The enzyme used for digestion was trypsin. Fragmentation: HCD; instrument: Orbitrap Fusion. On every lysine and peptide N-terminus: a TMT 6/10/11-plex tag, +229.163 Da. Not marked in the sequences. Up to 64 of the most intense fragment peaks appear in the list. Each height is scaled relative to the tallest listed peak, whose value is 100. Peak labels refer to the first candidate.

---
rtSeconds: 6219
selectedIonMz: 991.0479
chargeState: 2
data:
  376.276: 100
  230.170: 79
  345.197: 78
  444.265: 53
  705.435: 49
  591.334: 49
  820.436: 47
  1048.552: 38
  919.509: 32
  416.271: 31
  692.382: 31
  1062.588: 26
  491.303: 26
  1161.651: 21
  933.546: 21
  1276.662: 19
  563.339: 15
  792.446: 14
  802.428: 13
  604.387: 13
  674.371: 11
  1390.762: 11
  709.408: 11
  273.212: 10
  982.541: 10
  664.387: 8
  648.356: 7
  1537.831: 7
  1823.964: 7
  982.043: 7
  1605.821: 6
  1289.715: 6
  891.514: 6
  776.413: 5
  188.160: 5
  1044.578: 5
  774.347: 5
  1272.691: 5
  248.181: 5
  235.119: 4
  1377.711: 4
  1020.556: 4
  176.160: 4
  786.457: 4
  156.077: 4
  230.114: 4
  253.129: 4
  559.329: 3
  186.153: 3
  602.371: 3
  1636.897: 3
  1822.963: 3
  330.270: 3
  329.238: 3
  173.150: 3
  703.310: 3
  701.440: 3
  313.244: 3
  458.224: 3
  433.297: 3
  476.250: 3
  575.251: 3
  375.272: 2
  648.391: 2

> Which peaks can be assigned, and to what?
y(1): 376.276
y(2): 491.303
y(3): 604.387
y(4): 705.435
y(6): 933.546
y(7): 1062.588
y(9): 1289.715
y(10): 1390.762
y(11): 1537.831
y(12): 1636.897
b(1): 345.197
b(2): 444.265
b(3): 591.334
b(4): 692.382
b(5): 820.436
b(6): 919.509
b(7): 1048.552
b(9): 1276.662
b(10): 1377.711
b(12): 1605.821
y(7)-H2O: 1044.578
y(9)-NH3: 1272.691
b(4)-H2O: 674.371
b(5)-H2O: 802.428
a(2): 416.271
a(3): 563.339
a(4): 664.387
a(5): 792.446
a(6): 891.514
a(7): 1020.556
parent-H2O++: 982.043
parent-NH3++: 982.541
TQ internal: 230.114
TQVE internal: 458.224
VFTQ internal: 476.250
intact tag: 230.170

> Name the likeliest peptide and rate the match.
DVFTQVEIDTLDK (firm)